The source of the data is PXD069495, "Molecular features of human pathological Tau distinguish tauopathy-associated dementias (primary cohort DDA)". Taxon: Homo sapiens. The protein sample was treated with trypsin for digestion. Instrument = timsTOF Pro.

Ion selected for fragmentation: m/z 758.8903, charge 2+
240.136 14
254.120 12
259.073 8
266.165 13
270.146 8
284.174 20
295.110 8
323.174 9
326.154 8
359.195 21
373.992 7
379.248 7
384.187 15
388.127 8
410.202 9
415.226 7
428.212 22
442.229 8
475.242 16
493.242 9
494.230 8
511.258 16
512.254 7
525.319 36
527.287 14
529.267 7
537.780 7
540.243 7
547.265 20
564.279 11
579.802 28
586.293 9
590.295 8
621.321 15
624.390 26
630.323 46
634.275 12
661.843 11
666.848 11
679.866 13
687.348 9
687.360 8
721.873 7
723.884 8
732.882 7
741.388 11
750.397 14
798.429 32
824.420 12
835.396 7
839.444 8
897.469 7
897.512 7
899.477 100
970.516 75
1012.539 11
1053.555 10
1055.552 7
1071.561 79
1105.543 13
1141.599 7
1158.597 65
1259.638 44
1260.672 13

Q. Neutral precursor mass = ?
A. That works out to 1515.766 Da: (m/z − 1.00728) × 2.

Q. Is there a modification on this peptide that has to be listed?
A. Yes, this peptide has propionamide on C9.

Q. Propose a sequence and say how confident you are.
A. GTVTSTATC(+71.04)VQLHK
Est. probability: 99%

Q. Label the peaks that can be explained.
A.
899.477,y7
1071.561,y9
970.516,y8
1158.597,y10
630.323,y11++
1259.638,y11
525.319,y4
798.429,y6
579.802,y10++
624.390,y5
428.212,b5-H2O
359.195,b4
284.174,y2
547.265,b6
621.321,y11-H2O++
240.136,b3-H2O
527.287,y9-H2O++
679.866,y12++
1053.555,y9-H2O
529.267,b6-H2O
379.248,y3-H2O
721.873,y13-NH3++

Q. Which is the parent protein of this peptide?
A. Disco-interacting protein 2 homolog A (DIP2A, Q14689), residues 1011 to 1024.